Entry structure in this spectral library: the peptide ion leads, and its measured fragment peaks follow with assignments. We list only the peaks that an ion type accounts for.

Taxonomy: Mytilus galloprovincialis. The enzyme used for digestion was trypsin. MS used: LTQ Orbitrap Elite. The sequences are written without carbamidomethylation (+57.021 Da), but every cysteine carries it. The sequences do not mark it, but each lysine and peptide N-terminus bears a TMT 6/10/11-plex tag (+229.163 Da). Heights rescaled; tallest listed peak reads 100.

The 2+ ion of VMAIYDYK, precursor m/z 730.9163
[
productMz 230.170 | RelativeIntensity 100 | label cleaved tag,
productMz 301.245 | RelativeIntensity 18 | label a1,
productMz 329.239 | RelativeIntensity 43 | label b1,
productMz 376.275 | RelativeIntensity 15 | label y1,
productMz 460.279 | RelativeIntensity 22 | label b2,
productMz 503.320 | RelativeIntensity 11 | label a3,
productMz 531.316 | RelativeIntensity 36 | label b3,
productMz 539.338 | RelativeIntensity 22 | label y2,
productMz 654.368 | RelativeIntensity 9 | label y3,
productMz 922.492 | RelativeIntensity 11 | label b6,
productMz 1085.559 | RelativeIntensity 8 | label b7
]
How sure: 98%

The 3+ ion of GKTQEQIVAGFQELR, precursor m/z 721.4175
[
productMz 101.071 | RelativeIntensity 21 | label Imm-Q,
productMz 102.055 | RelativeIntensity 12 | label Imm-E,
productMz 120.081 | RelativeIntensity 60 | label Imm-F,
productMz 158.093 | RelativeIntensity 19 | label y1-17,
productMz 175.119 | RelativeIntensity 67 | label y1,
productMz 230.170 | RelativeIntensity 100 | label cleaved tag,
productMz 271.176 | RelativeIntensity 14 | label y2-17,
productMz 276.135 | RelativeIntensity 14 | label internal AGF,
productMz 288.203 | RelativeIntensity 51 | label y2,
productMz 565.835 | RelativeIntensity 15 | label b6^2,
productMz 749.392 | RelativeIntensity 40 | label y6,
productMz 820.431 | RelativeIntensity 86 | label y7,
productMz 919.498 | RelativeIntensity 75 | label y8,
productMz 1032.585 | RelativeIntensity 24 | label y9,
productMz 1130.655 | RelativeIntensity 17 | label b6,
productMz 1160.642 | RelativeIntensity 38 | label y10,
productMz 1289.686 | RelativeIntensity 28 | label y11
]
How sure: 99%